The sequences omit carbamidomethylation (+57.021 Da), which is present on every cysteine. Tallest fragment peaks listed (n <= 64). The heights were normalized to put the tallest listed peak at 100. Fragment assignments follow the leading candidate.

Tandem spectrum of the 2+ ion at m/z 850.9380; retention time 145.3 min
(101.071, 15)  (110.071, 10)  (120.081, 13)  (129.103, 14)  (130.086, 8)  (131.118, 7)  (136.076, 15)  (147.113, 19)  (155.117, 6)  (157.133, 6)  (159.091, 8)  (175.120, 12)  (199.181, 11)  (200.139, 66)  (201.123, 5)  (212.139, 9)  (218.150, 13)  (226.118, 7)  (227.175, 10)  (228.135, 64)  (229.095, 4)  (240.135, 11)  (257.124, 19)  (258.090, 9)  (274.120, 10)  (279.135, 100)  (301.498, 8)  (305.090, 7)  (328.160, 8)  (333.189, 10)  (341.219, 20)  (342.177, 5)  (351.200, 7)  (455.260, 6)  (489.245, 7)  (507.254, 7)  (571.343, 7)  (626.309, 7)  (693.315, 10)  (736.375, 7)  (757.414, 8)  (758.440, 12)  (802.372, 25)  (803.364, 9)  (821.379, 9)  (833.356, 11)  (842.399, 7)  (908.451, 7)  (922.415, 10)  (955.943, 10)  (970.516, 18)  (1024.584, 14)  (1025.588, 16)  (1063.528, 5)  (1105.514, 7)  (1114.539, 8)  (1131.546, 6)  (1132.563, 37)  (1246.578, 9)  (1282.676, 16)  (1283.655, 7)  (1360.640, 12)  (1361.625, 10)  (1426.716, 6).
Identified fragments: Imm-Q 101.071; y1-H2O 129.103; y1-NH3 130.086; y1 147.113; Imm-W 159.091; a2 200.139; y2-NH3 201.123; y2 218.150; b2 228.135; b3 341.219; internal INN 342.177; b4 455.260; y4-H2O 489.245; y4 507.254; y6 693.315; y7-H2O 803.364; y7 821.379; y8 922.415; y10-H2O 1114.539; y10 1132.563; y12 1360.640
Match: NIINNPLTQADW[+31.9898]AAK, 0.90
PTMs: dioxidation on W12
Chemical formula: C74H117N21O25
Monoisotopic mass: 1699.8529 Da
Explained intensity: 41%
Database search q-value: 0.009
Protein: Myosin-9 (MYH9, P14105)
Location: 15-29
Taxon: Gallus gallus
Measured neutral mass: 1699.861 Da
Stretches of unproven order: N1-I2, P6-L7, A10-D11, W12-A13

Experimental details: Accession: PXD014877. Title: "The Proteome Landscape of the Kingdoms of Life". Conditions of this sample: organism: Gallus gallus; fraction: high-pH fraction 7. Enzyme: trypsin. MS/MS on Q Exactive, fragmentation by HCD.